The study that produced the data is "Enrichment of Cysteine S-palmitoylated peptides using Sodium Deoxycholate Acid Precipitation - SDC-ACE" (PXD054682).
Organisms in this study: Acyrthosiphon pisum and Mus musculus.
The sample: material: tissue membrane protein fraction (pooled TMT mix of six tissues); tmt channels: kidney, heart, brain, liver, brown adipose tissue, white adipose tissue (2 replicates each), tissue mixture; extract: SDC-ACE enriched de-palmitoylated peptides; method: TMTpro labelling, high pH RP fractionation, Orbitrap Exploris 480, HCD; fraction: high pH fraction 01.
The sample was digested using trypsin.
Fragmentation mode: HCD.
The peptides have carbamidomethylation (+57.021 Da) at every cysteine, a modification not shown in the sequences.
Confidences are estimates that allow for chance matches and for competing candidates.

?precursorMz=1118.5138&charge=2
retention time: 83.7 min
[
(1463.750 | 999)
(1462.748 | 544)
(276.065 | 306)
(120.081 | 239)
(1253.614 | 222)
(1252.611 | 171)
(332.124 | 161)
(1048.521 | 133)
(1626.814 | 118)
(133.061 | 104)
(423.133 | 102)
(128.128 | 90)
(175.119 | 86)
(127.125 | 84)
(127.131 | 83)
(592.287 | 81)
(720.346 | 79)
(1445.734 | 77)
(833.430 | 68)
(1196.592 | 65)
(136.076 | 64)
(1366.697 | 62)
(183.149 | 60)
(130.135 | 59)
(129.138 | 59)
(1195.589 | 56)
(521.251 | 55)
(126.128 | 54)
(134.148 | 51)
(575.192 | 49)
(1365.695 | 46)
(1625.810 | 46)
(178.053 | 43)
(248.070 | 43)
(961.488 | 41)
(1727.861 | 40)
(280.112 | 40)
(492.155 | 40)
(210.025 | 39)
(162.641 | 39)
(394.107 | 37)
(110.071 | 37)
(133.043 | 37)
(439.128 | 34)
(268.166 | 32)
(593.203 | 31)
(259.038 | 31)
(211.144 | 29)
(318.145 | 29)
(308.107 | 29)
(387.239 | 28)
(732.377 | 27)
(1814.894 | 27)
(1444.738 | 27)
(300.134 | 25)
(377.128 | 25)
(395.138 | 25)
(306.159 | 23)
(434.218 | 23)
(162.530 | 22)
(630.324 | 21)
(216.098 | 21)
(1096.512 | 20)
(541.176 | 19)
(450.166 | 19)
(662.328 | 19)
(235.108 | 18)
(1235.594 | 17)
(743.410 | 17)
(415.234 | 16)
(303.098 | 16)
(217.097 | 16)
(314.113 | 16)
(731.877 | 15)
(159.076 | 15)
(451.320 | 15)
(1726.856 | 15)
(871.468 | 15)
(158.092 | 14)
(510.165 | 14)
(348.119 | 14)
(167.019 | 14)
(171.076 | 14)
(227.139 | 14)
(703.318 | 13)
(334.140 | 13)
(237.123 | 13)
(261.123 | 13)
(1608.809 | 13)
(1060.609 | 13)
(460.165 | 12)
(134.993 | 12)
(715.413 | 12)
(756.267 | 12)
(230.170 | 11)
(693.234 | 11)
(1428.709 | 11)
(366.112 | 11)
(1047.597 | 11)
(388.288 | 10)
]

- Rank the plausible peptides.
  DCFSTYPLGFSQLQASQMR - 99%

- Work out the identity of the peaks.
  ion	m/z
y1	175.119
y2	306.159
y3	434.218
y4	521.251
y5	592.287
y6	720.346
y7	833.430
y8	961.488
y9	1048.521
y10	1195.589
y11	1252.611
y12	1365.695
y13	1462.748
y13^2	731.877
y14	1625.810
y15	1726.856
b2	276.065
b3	423.133
b4	510.165
y1-17	158.092
y6-17	703.318
y11-17	1235.594
y13-18	1444.738
b4-18	492.155
b5-18	593.203
b6-18	756.267
a2	248.070
a3	395.138
AS internal	159.076
PL-28 internal	183.149
PL internal	211.144
SQ internal	216.098
FS-18 internal	217.097
FS internal	235.108
YP internal	261.123
PLG internal	268.166
CF-28 internal	280.112
CF internal	308.107
PLGF internal	415.234
PLGFSQ internal	630.324
immonium F	120.081
immonium C(cam)	133.043
immonium Y	136.076
y13^2 iso1	732.377
y10 iso1	1196.592
y11 iso1	1253.614
y12 iso1	1366.697

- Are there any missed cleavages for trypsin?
  It has none.

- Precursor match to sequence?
  m/z (calc) = 1118.5117; error = +1.9 ppm.